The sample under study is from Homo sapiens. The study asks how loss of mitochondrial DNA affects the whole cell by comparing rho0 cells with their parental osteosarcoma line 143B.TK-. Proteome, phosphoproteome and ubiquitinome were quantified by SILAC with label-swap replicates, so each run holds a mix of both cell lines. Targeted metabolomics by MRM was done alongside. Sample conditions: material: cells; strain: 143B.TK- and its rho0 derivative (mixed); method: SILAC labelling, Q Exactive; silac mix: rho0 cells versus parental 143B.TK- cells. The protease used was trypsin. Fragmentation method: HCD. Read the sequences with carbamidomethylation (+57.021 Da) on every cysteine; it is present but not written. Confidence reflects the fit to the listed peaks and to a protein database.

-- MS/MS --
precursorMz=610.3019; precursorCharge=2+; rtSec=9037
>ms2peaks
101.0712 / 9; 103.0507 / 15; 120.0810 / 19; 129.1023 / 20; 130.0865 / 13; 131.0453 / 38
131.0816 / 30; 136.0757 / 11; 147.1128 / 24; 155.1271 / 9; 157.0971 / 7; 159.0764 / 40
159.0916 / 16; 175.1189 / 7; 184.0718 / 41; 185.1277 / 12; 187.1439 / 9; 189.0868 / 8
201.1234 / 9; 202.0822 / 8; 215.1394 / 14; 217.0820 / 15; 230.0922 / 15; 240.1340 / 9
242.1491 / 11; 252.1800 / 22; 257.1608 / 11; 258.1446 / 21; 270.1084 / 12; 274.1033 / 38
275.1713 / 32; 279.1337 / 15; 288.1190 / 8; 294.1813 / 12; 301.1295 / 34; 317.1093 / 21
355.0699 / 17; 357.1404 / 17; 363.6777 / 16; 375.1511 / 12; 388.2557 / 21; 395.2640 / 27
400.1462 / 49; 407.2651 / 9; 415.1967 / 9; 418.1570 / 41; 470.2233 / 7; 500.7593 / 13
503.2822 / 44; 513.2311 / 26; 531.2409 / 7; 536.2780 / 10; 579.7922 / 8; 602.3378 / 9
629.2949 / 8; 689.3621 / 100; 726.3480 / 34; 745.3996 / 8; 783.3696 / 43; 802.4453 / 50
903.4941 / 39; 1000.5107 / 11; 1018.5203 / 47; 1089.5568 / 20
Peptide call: [+43.0058]-SADTLWDIQK
Estimated confidence: 99%
PTMs: carbamylation on the N-terminus
Chemical formula: C53H82N14O19
Monoisotopic mass: 1218.5881 Da
Explained intensity: 62%
Source protein: L-lactate dehydrogenase B chain (LDHB, P07195)
Residues: 320-329
Residues the ladder does not order: none
Peak assignments:
101.0712 imm. Q
103.0507 a1
129.1023 y1-H2O
130.0865 y1-NH3
131.0453 b1
147.1128 y1
159.0916 imm. W
184.0718 b2-H2O
187.1439 TL-CO internal
189.0868 DT-CO internal
202.0822 b2
215.1394 TL internal
217.0820 DT internal
242.1491 IQ internal
257.1608 y2-H2O
258.1446 y2-NH3
270.1084 ADT-H2O internal
275.1713 y2
288.1190 ADT internal
317.1093 b3
388.2557 y3
400.1462 b4-H2O
415.1967 LWD internal
418.1570 b4
500.7593 y8-H2O²⁺
503.2822 y4
513.2311 b5-H2O
531.2409 b5
536.2780 y9-H2O²⁺
689.3621 y5
802.4453 y6
903.4941 y7
1000.5107 y8-H2O
1018.5203 y8
1089.5568 y9